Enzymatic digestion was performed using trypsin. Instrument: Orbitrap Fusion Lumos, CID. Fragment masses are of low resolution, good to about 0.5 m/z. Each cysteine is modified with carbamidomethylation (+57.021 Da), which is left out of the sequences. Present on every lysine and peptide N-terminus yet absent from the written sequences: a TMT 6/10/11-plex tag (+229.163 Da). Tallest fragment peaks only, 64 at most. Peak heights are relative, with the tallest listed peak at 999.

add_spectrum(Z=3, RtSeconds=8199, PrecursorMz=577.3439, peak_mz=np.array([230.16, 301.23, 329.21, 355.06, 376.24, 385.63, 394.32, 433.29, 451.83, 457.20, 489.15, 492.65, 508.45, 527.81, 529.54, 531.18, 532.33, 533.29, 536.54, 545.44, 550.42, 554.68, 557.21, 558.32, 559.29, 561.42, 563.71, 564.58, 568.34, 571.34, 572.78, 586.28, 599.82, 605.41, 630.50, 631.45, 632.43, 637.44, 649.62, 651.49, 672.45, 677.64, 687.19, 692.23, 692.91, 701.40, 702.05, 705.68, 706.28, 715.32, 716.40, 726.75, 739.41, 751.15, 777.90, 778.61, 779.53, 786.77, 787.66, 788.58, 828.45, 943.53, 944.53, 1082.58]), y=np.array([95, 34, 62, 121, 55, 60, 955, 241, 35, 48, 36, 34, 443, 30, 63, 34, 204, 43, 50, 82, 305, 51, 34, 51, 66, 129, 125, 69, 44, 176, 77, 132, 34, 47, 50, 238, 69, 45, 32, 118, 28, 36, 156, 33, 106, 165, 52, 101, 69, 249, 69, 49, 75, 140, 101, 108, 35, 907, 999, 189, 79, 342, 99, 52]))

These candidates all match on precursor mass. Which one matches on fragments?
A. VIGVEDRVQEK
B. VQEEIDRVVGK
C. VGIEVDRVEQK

VQEEIDRVVGK, choice B.

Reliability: firm
Peaks accounted for: y_5 = 787.66 | y_5(2+) = 394.32 | y_7(2+) = 508.45 | b_6 = 943.53 | b_7(2+) = 550.42 | b_4 = 715.32 | y_2 = 433.29 | y_4 = 631.45 | y_3 = 532.33 | y_5 isotope = 788.58 | precursor-H2O(3+) = 571.34 | y_10(2+) = 701.40 | b_3 = 586.28 | b_6 isotope = 944.53 | b_5 = 828.45 | y_8(2+) = 572.78 | b_4 isotope = 716.40 | y_4 isotope = 632.43 | b_1 = 329.21 | y_1 = 376.24 | b_7-NH3 = 1082.58 | a_3 = 558.32 | b_2 = 457.20 | y_9(2+) = 637.44 | b_3-H2O = 568.34 | y_3 isotope = 533.29 | y_6(2+) = 451.83 | b_8(2+) = 599.82 | a_1 = 301.23 | b_9(2+) = 649.62